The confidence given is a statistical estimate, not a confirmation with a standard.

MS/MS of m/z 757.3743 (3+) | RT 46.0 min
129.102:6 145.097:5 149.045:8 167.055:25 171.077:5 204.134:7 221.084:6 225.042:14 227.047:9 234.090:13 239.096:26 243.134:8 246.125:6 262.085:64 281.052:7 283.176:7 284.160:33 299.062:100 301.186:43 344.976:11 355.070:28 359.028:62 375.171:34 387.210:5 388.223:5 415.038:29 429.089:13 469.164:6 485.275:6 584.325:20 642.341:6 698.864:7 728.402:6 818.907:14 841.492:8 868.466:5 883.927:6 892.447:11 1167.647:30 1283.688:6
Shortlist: {"TC(+57.02)LLEQENDPTQLRSPSPGK": 0.99}
Modifications: carbamidomethylation on C2; Elemental formula: C94H156N28O35S; Monoisotopic mass: 2269.1009 Da; Precursor error: +0.1 ppm; Share of listed intensity explained: 44%; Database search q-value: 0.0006; Species: Aspergillus fumigatus; Neutral mass: 2269.101 Da; Order taken from the database: T1-C2, L4-E7, N8-D9, P10-Q12, R14-S15, G19-K20
Marked peaks: y2 at 204.134, y3 at 301.186, y4 at 388.223, y5 at 485.275, y7 at 728.402, y8 at 841.492, y11 at 1167.647, y11++ at 584.325, y13++ at 698.864, b2 at 262.085, b3 at 375.171, y1-H2O at 129.102, y3-H2O at 283.176, y3-NH3 at 284.160, y15-NH3++ at 818.907, a2 at 234.090, LE internal at 243.134

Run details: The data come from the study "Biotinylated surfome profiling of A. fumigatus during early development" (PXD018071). Material from Aspergillus fumigatus CEA10 was analysed. Sample details: strain: CEA10; extract: SDS buffer extract. Protease: trypsin. Mass spectrometer used: Q Exactive HF.